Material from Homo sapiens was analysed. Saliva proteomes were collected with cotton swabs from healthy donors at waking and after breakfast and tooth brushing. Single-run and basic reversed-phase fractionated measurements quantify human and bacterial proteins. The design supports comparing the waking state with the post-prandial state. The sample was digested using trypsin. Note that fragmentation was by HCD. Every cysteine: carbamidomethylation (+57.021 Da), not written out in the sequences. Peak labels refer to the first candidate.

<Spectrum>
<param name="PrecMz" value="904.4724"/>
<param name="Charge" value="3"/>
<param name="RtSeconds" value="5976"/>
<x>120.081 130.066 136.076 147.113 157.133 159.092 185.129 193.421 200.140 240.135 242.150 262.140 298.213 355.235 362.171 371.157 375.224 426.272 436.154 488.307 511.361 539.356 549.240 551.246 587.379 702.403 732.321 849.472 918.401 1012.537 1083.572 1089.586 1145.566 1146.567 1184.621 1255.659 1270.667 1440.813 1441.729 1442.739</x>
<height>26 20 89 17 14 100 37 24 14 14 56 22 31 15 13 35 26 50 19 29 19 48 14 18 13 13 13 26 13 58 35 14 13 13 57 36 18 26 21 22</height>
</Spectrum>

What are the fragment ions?
120.08 = imm F, 136.08 = imm Y, 147.11 = y1, 157.13 = a2, 159.09 = imm W, 185.13 = b2, 242.15 = LQ internal, 262.14 = y2, 298.21 = b3, 355.24 = LLQ internal, 362.17 = PTY internal, 371.16 = PASD internal, 375.22 = y3, 426.27 = b4, 488.31 = y4, 511.36 = a5, 539.36 = b5, 587.38 = y5, 702.40 = y6, 849.47 = y7, 1012.54 = y8, 1083.57 = y9, 1089.59 = b11-H2O, 1184.62 = y10, 1255.66 = y11, 1270.67 = b12, 1441.73 = y12, 1442.74 = y12+i

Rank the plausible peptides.
  ALLQLPASDPTYWATAYFDVLLDK - 0.99

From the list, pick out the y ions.
y1, y2, y3, y4, y5, y6, y7, y8, y9, y10, y11 and y12.

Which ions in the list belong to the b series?
b2, b3, b4, b5 and b12.

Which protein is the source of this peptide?
Protein mab-21-like 4 (MAB21L4, Q08AI8), residues 394 to 417.

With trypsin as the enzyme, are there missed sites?
There are none.